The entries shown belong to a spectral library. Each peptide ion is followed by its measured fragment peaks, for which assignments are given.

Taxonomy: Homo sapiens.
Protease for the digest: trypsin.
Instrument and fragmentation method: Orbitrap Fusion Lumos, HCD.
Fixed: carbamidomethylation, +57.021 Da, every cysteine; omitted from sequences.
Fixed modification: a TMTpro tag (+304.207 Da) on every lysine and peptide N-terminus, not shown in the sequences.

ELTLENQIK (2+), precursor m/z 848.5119
112.83/12 | 115.12/12 | 117.53/11 | 121.03/12 | 121.04/11 | 135.40/18 |
135.50/14 | 137.67/12 | 138.88/11 | 142.25/12 | 143.34/13 | 147.32/12 |
152.18/12 | 153.45/11 | 162.17/12 | 163.25/14 | 163.53/13 | 178.41/999 |
178.41/221 | 178.88/14 | 183.79/13 | 183.81/14 | 183.98/17 | 187.85/14 |
188.15/13 | 197.40/13 | 207.06/13 | 208.77/15 | 209.36/16 | 225.89/15 |
230.17/92 | 232.18/21 | 233.18/34 | 244.81/15 | 245.31/18 | 305.21/31 (whole tag) |
325.68/17 | 353.06/16 | 388.29/26 | 406.22/20 | 406.26/20 (a1) | 434.26/175 (b1) |
451.32/228 (y1) | 547.34/120 (b2) | 564.40/78 (y2) | 576.37/25 | 604.37/19 | 648.39/144 (b3) |
649.38/20 | 675.44/33 (y3-NH3) | 692.46/59 (y3) | 707.41/19 | 733.48/18 (a4) | 743.46/27 (b4-H2O) |
761.47/111 (b4) | 806.50/139 (y4) | 821.50/21 | 839.50/52 (parent-H2O(2+)) | 840.00/69 (parent-NH3(2+)) | 890.51/129 (b5) |
924.46/19 | 929.50/40 | 935.55/89 (y5) | 976.56/22 (a6) | 1004.56/104 (b6) | 1021.58/23 |
1023.13/18 | 1030.21/19 | 1048.63/59 (y6) | 1085.56/20 | 1104.62/29 (a7) | 1114.60/33 (b7-H2O) |
1132.62/155 (b7) | 1149.68/77 (y7) | 1217.70/18 (a8) | 1245.70/130 (b8) | 1262.76/54 (y8) | 1391.81/35 |
1463.84/31 | 1466.85/45 | 1517.86/36 | 1522.86/43 | 1523.87/45 | 1533.89/47 |
1534.88/149 | 1535.87/188 | 1538.89/104 | 1539.89/130 | 1540.89/162
Match confidence: 0.99

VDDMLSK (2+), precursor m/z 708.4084
110.07/12 | 136.08/11 | 173.15/15 | 178.41/999 | 178.41/15 | 199.78/15 |
230.17/122 | 231.10/10 | 232.18/21 | 233.18/51 | 245.12/10 | 305.21/89 (whole tag) |
362.10/11 (internal DDM) | 376.29/60 (a1) | 388.29/27 | 404.28/98 (b1) | 451.32/156 (y1) | 459.60/10 |
474.30/17 | 498.91/12 | 519.31/121 (b2) | 531.35/11 | 538.35/211 (y2) | 548.37/16 |
565.83/20 | 589.33/17 | 630.36/11 | 631.36/22 | 634.34/227 (b3) | 644.36/156 |
651.44/68 (y3) | 659.41/14 | 661.41/14 | 676.36/116 | 677.42/15 | 678.42/20 |
695.33/19 | 699.40/30 (parent-H2O(2+)) | 737.39/15 (a4) | 765.38/157 (b4) | 782.48/148 (y4) | 817.44/15 |
823.83/14 | 850.46/36 (a5) | 862.98/11 | 878.46/164 (b5) | 897.50/129 (y5) | 929.33/20 |
947.48/30 (b6-H2O) | 950.47/13 | 965.13/12 | 965.49/91 (b6) | 983.50/36 | 994.52/13 (y6-H2O) |
1004.78/11 | 1012.53/95 (y6) | 1030.83/11 | 1111.60/57 | 1131.60/14 | 1132.60/15 |
1183.63/33 | 1186.64/36 | 1191.58/13 | 1236.66/17 | 1237.65/23 | 1240.67/12 |
1241.67/20 | 1243.67/36 | 1253.68/77 | 1254.67/251 | 1255.67/303 | 1258.68/177 |
1260.69/255
Match confidence: 0.99

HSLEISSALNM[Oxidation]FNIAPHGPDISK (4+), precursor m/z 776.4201
110.07/51 (immonium H) | 120.08/38 (immonium F) | 173.13/26 (internal SL-CO) | 175.12/40 | 178.40/471 | 178.41/243 |
197.13/31 | 201.12/26 (internal SL) | 207.12/39 (internal PH-CO) | 221.64/50 (b1(2+)) | 228.10/46 | 228.13/35 (internal LN) |
230.17/64 | 235.12/117 (internal PH) | 256.15/52 (b2-H2O(2+)) | 262.09/71 (internal NM[Oxidation]) | 262.12/40 (internal FN) | 265.16/158 (b2(2+)) |
298.70/30 | 299.17/32 (internal ALN) | 305.21/70 (whole tag) | 306.16/27 (internal APH) | 307.70/100 | 312.69/92 (b3-H2O(2+)) |
321.70/105 (b3(2+)) | 372.22/138 | 377.21/52 (b4-H2O(2+)) | 385.72/31 | 386.22/999 (b4(2+)) | 409.15/44 (internal NM[Oxidation]F) |
414.28/41 (a1) | 418.30/54 | 428.76/119 | 433.76/32 (b5-H2O(2+)) | 442.27/156 (b1) | 442.76/341 (b5(2+)) |
451.32/194 (y1) | 468.27/26 | 477.27/260 (b6-H2O(2+)) | 486.28/197 (b6(2+)) | 511.29/43 (b2-H2O) | 511.78/436 |
520.79/261 (b7-H2O(2+)) | 529.30/334 (b2) | 534.29/103 | 538.35/225 (y2) | 556.31/320 (b8-H2O(2+)) | 564.40/30 |
565.31/87 (b8(2+)) | 568.82/72 (y8-H2O(2+)) | 577.83/376 (y8(2+)) | 613.35/198 (y9(2+)) | 617.31/27 (internal PHGPDI) | 621.85/30 (b9(2+)) |
624.38/41 (b3-H2O) | 636.28/29 | 642.39/135 (b3) | 651.44/150 (y3) | 669.89/56 (y10(2+)) | 679.38/27 |
726.91/114 (y11(2+)) | 743.39/26 (b11-H2O(2+)) | 743.44/40 (a4) | 752.39/71 (b11(2+)) | 767.08/27 | 771.43/407 (b4) |
800.44/194 (y12(2+)) | 841.96/46 (y13-CH4SO(2+)) | 863.52/224 (y5) | 873.96/46 (y13(2+)) | 884.52/123 (b5) | 898.98/96 (y14-CH4SO(2+)) |
920.54/431 (y6) | 922.47/28 (y14-NH3(2+)) | 930.98/134 (y14(2+)) | 953.54/38 (b6-H2O) | 955.52/49 (y15-CH4SO(2+)) | 956.03/77 (y15-CH4SO(2+) 13C) |
971.55/62 (b6) | 987.53/52 (y15(2+)) | 1023.04/26 (y16(2+)) | 1040.57/40 (b7-H2O) | 1057.60/108 (y7) | 1078.58/56 |
1110.58/44 | 1111.60/52 (b8-H2O) | 1129.62/57 (b8) | 1134.64/35 | 1136.64/32 (y8-H2O) | 1154.65/411 (y8) |
1225.69/89 (y9) | 1242.70/54 (b9) | 1356.74/27 (b10) | 1389.76/27 | 1390.75/60 | 1391.75/107 |
1394.76/45 | 1395.77/57 | 1397.77/56 | 1821.73/42
Match confidence: 0.99

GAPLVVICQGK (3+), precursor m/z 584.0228
116.02/15 | 161.04/11 | 171.15/10 | 178.06/52 | 178.40/19 | 178.41/20 |
181.06/14 | 185.16/28 | 226.16/16 (y1(2+)) | 230.17/35 | 233.18/13 | 246.13/10 (internal IC-CO) |
254.67/16 (y2(2+)) | 257.10/16 | 265.67/56 | 271.09/12 | 272.07/21 | 274.12/43 (internal IC) |
282.18/16 (internal APL) | 289.10/76 (internal CQ) | 305.21/38 (whole tag) | 309.70/51 | 310.19/20 (y3-NH3(2+)) | 322.21/20 |
335.70/33 | 346.12/13 (internal CQG) | 357.75/11 | 362.24/36 (b1) | 371.74/137 | 373.19/10 (internal VIC) |
381.20/21 | 388.29/23 | 389.71/29 | 390.21/61 (y4-NH3(2+)) | 398.72/59 (y4(2+)) | 402.18/11 (internal ICQ) |
405.28/25 (a2) | 421.28/40 | 432.27/15 | 433.27/351 (b2) | 451.32/133 (y1) | 507.34/25 |
508.34/617 (y2) | 530.33/26 (b3) | 615.42/73 (a4) | 618.39/32 (y3-H2O) | 619.37/158 (y3-NH3) | 636.40/264 (y3) |
642.41/38 | 643.41/914 (b4) | 670.38/15 | 714.48/85 (a5) | 741.48/37 | 742.48/999 (b5) |
761.39/13 | 779.41/45 (y4-NH3) | 795.43/11 | 796.43/354 (y4) | 813.55/31 (a6) | 840.55/18 |
841.55/495 (b6) | 892.49/12 (y5-NH3) | 909.51/129 (y5) | 954.63/76 (b7) | 1008.58/22 (y6)
Match confidence: 0.99

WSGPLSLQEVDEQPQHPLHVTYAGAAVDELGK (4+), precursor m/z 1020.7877
110.07/26 (immonium H) | 178.41/999 | 199.78/25 | 201.12/26 (internal LS) | 226.12/20 (internal QP) | 230.17/26 |
233.18/23 | 242.15/35 (internal LQ) | 245.08/38 (internal DE) | 258.11/44 (internal QE) | 305.21/34 (whole tag) | 344.14/23 (internal EVD) |
376.25/26 | 409.25/26 | 451.32/197 (y1) | 457.76/86 | 466.76/71 | 472.20/26 (internal QEVD) |
475.32/26 | 491.29/75 (b1) | 500.30/21 | 507.34/26 | 508.34/579 (y2) | 514.30/73 |
562.35/24 | 578.33/58 (b2) | 601.24/23 | 621.43/233 (y3) | 635.35/156 (b3) | 651.85/160 |
657.43/19 | 671.41/50 | 675.43/49 | 709.25/20 | 710.37/22 (internal PQHPLH) | 732.46/22 (y4-H2O) |
750.47/128 (y4) | 788.52/71 | 809.44/33 | 817.49/32 (a5) | 828.76/59 | 845.48/185 (b5) |
861.45/25 (b20(3+)) | 865.49/317 (y5) | 881.54/78 | 889.13/30 | 889.79/21 | 895.13/47 (b21(3+)) |
910.48/40 | 914.50/82 (b6-H2O) | 917.56/23 | 929.59/27 | 932.52/152 (b6) | 943.82/33 |
949.49/29 (b22(3+)) | 952.57/21 | 956.34/23 | 964.56/135 (y6) | 973.16/57 (b23(3+)) | 986.51/25 |
992.17/76 (b24(3+)) | 992.51/191 (b24(3+) 13C) | 1007.19/29 | 1015.85/60 (b25(3+)) | 1016.18/124 (b25(3+) 13C) | 1016.78/20 |
1027.59/52 (b7-H2O) | 1034.19/32 | 1035.60/82 (y7) | 1039.54/23 (b26(3+)) | 1039.86/48 | 1045.60/122 (b7) |
1069.03/35 | 1073.55/28 | 1106.63/23 (y8) | 1110.89/25 (b28(3+)) | 1154.24/25 | 1154.62/35 |
1160.11/25 | 1163.66/88 (y9) | 1173.66/60 (b8) | 1234.70/46 (y10) | 1242.14/28 (b19(2+)) | 1242.63/53 (b19(2+) 13C) |
1272.65/27 | 1274.16/21 (y21-NH3(2+)) | 1292.17/29 | 1302.70/94 (b9) | 1342.70/21 | 1343.69/29 |
1401.77/29 (b10) | 1488.26/23 | 1498.81/30 (y12) | 1516.80/40 (b11) | 1557.78/20 | 1645.83/31 (b12) |
1774.90/21 | 1822.00/72 | 1888.72/35 | 1888.96/25
Match confidence: 0.99